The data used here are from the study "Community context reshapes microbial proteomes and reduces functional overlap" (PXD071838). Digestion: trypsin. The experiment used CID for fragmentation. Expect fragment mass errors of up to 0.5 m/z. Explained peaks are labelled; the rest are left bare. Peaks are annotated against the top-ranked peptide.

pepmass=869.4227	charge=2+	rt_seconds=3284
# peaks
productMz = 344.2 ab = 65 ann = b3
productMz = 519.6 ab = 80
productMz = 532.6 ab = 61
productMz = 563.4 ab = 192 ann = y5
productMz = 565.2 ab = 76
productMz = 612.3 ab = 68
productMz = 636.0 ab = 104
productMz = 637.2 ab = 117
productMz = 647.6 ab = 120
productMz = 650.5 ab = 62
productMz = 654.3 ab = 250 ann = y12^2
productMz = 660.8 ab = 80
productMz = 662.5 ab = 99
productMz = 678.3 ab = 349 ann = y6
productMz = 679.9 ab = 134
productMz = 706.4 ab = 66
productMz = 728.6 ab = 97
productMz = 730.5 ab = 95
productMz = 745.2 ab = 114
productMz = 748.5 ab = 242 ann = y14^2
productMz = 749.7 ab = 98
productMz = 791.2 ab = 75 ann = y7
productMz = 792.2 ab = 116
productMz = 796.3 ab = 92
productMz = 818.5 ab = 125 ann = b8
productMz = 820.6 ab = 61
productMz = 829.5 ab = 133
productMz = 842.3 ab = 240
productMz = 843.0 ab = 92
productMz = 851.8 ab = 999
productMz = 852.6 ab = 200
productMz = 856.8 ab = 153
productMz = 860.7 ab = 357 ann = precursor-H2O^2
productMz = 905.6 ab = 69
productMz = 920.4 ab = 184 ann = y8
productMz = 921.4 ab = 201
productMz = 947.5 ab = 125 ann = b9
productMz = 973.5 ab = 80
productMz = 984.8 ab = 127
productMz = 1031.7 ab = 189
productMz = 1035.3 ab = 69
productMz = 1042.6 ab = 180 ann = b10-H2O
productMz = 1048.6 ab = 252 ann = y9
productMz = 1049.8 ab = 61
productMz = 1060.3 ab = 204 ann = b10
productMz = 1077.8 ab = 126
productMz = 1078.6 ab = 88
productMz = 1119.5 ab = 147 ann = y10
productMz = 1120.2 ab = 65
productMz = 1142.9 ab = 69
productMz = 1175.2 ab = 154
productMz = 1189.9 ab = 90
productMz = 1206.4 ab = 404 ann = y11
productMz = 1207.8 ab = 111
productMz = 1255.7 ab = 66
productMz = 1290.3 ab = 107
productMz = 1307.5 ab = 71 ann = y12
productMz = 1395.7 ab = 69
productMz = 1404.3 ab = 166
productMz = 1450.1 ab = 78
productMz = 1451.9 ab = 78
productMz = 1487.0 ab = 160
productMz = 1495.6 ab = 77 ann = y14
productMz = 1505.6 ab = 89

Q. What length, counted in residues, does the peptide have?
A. Residues: 16.

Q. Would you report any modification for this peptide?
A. Negative.

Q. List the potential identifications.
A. ELTSTSAQELDDLTSK
Confidence: 99%
Could also be: none